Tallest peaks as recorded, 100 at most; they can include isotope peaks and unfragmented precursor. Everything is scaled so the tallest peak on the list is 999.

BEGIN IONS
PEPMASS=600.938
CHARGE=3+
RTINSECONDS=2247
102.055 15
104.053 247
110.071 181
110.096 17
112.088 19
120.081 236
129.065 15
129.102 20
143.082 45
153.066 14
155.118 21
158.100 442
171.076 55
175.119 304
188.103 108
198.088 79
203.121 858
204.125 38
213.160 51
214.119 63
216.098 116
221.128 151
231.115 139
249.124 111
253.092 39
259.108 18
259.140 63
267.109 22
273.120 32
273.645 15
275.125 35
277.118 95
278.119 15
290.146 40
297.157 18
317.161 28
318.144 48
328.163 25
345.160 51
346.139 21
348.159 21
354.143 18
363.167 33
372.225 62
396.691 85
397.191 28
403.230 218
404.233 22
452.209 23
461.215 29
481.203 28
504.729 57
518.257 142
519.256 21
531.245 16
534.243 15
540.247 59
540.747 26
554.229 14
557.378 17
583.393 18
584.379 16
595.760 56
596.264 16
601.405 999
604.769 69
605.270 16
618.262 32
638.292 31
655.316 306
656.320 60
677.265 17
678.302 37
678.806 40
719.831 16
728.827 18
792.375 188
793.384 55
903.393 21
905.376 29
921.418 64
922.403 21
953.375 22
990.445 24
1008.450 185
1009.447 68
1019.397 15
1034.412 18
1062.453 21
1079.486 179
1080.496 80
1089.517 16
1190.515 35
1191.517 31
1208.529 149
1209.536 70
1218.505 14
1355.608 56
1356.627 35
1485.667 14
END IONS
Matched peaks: 203.121 a2, 655.316 y5, 175.119 y1, 104.053 imm(M), 120.081 imm(F), 403.230 y3, 792.375 y6, 1008.450 y8, 110.071 imm(H), 1079.486 y9, 221.128 int TF-28, 1208.529 y10, 518.257 y4, 231.115 b2, 216.098 int NT, 249.124 int TF, 188.103 int NT-28, 277.118 int FE, 396.691 y6(2+), 1080.496 y9+i, 198.088 int NT-18, 1209.536 y10+i, 604.769 y10(2+), 1009.447 y8+i, 921.418 y7, 214.119 int VN, 656.320 y5+i, 540.247 y9(2+), 504.729 y8(2+), 1355.608 y11, 595.760 y10-18(2+), 793.384 y6+i, 345.160 b3, 290.146 y2, 678.806 y11(2+)+i, 253.092 int HD, 204.125 a2+i, 678.302 y11(2+), 275.125 int HH, 1190.515 y10-18, 363.167 int NTF, 273.120 y2-17, 638.292 y5-17, 1191.517 y10-18+i, 461.215 y7(2+), 481.203 int HDLD, 397.191 y6(2+)+i, 317.161 a3, 540.747 y9(2+)+i, 328.163 y5(2+), 990.445 y8-18, 452.209 y7-18(2+), 404.233 y3+i, 267.109 int EH, 1062.453 y9-17, 519.256 y4+i, 112.088 imm(R-17), 259.108 int FE-18, 728.827 y12(2+), 354.143 int SEH, 596.264 y10-18(2+)+i, 605.270 y10(2+)+i, 531.245 y9-18(2+), 102.055 imm(E), 278.119 int FE+i
Matches:
- MVNTFEASEHHDLDR, probability 99%
Modified residues: none; Molecular formula: C75H113N23O27S; Intensity explained: 72%; Bonds covered: 13 of 14; Order not shown by the fragments: M1-V2

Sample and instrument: The biological material was derived from Haloferax volcanii. Conditions of this sample: material: cytoplasmic extract, nickel affinity eluate; extract: His6-tag co-affinity isolation, tryptic digest. The proteins underwent trypsin digestion. Instrument = LTQ Orbitrap Velos; fragmentation = HCD.